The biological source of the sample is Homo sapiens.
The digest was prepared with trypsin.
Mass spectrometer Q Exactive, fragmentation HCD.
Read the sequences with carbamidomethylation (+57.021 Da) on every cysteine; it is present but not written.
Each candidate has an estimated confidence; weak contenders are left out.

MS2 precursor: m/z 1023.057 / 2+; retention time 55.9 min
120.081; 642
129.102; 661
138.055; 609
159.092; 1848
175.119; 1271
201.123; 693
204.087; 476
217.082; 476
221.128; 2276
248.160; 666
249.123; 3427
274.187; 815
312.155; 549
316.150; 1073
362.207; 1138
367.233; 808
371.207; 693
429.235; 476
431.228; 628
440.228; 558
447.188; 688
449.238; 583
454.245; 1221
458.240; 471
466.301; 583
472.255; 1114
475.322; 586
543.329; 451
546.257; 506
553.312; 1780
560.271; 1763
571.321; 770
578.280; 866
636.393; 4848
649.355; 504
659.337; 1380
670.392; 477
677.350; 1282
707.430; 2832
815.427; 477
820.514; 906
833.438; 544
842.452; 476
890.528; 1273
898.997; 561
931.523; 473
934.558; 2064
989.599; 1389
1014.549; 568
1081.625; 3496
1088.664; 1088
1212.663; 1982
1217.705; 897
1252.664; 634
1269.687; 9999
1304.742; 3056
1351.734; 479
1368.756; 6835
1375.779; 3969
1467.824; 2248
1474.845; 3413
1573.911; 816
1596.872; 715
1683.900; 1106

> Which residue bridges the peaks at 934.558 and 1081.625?
Here the gap is 147.067, a match for phenylalanine (F) with its residue mass of 147.068.

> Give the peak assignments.
ion	m/z
imm. F	120.081
y1	175.119
internal-LS	201.123
internal-SE	217.082
a2	221.128
b2	249.123
y2	274.187
internal-SEV	316.150
b3	362.207
internal-LSEV	429.235
b4-H2O	431.228
b4	449.238
b5-H2O	560.271
b5	578.280
y5	636.393
a6	649.355
b6-H2O	659.337
b6	677.350
y6	707.430
b8-H2O	815.427
y7	820.514
b8	833.438
y15 2+	842.452
y16 2+	898.997
y8	934.558
y9	1081.625
y10	1212.663
y11-NH3	1252.664
y11	1269.687
y12-NH3	1351.734
y12	1368.756
y13	1467.824
y14	1596.872
y15	1683.900

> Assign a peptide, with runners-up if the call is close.
TFLSEVVGMFNIAPHKVR
Reliability: near certain

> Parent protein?
Collagen alpha-6(VI) chain (COL6A6, A6NMZ7), residues 457 to 474.

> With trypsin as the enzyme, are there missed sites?
The enzyme failed to cut after K16, giving a count of 1.

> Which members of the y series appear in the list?
y1, y2, y5, y6, y7, y8, y9, y10, y11, y12, y13, y14, y15 and y16.

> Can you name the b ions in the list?
b2, b3, b4, b5, b6 and b8.